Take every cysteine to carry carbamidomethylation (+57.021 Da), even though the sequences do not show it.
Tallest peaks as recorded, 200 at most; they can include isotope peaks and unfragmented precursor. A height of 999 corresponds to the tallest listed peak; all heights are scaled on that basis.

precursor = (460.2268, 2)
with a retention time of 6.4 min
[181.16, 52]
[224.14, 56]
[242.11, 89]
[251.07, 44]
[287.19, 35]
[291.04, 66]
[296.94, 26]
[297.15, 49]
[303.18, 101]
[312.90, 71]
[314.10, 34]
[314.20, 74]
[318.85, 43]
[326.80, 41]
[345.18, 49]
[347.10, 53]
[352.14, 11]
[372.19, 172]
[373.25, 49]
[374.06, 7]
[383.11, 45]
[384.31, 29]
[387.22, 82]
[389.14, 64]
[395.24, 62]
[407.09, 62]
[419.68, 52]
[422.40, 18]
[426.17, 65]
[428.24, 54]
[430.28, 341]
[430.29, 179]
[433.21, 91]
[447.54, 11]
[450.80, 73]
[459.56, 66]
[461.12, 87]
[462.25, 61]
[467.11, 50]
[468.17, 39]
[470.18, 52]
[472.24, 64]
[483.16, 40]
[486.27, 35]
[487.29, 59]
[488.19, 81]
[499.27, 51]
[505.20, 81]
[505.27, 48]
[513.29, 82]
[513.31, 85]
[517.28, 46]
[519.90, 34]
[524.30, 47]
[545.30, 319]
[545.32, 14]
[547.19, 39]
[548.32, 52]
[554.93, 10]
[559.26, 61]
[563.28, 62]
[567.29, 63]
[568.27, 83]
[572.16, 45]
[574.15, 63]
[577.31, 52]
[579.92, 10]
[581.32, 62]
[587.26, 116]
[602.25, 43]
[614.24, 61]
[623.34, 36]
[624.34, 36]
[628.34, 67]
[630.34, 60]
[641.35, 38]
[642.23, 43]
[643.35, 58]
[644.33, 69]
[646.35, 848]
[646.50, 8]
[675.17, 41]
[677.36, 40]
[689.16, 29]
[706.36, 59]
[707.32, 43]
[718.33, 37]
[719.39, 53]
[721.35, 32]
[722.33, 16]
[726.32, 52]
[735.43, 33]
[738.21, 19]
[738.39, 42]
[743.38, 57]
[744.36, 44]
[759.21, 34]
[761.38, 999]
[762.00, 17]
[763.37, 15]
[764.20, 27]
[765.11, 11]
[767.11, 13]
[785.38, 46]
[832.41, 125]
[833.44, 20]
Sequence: SADTDGVVR
Confidence: 99%
Alternatives: none found
PTMs: none
Chemical formula: C36H62N12O16
Theoretical neutral mass: 918.4407 Da
Precursor mass error: -1.8 ppm
Explained intensity: 39%
Backbone bonds with an ion: 6 of 8
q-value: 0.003
Precursor neutral mass: 918.439 Da
Order not shown by the fragments: V7-R9
Explained peaks: {"761.38": "y7+", "646.35": "y6+", "430.28": "y4+", "545.30": "y5+", "372.19": "y7-H2O++", "832.41": "y8+", "628.34": "y6-H2O+", "373.25": "y3+", "744.36": "y7-NH3+", "547.19": "b6+"}

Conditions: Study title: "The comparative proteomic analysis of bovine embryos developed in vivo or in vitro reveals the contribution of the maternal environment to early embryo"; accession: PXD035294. Organism(s): Bos taurus. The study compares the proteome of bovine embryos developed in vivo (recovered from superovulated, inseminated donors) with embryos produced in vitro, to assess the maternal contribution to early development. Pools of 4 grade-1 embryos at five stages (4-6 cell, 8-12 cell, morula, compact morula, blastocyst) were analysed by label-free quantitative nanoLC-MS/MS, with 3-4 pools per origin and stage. The sample: material: pool of 4 embryos; time: 4-6 cell stage. Proteolytic enzyme: trypsin. Analysis was carried out on timsTOF.